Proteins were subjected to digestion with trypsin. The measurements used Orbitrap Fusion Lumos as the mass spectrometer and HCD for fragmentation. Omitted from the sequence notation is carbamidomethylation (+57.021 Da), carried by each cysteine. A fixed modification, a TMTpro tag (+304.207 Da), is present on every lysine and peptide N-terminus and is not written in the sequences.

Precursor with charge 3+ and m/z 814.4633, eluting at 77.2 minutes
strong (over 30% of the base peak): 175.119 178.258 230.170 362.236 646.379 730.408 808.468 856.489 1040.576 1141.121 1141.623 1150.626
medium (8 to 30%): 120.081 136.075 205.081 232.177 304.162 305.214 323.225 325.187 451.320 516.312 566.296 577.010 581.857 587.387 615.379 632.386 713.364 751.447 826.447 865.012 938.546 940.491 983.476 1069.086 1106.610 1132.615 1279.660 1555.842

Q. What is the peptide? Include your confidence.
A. GPGVDKEPLNLFYVER
Estimated probability: 99%

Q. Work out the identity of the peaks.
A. 120.081 is immonium F, 136.075 is immonium Y, 175.119 is y1, 304.162 is y2, 305.214 is tag ion, 325.187 is int PLN, 362.236 is b1, 516.312 is b3, 566.296 is y4, 581.857 is b6++, 587.387 is a4, 615.379 is b4, 646.379 is b7++, 713.364 is y5, 730.408 is b5, 751.447 is b9++, 808.468 is b10++, 826.447 is y6, 856.489 is y11++, 865.012 is b11++, 938.546 is b12++, 940.491 is y7, 1040.576 is y15++, 1132.615 is y9-H2O, 1150.626 is y9, 1279.660 is y10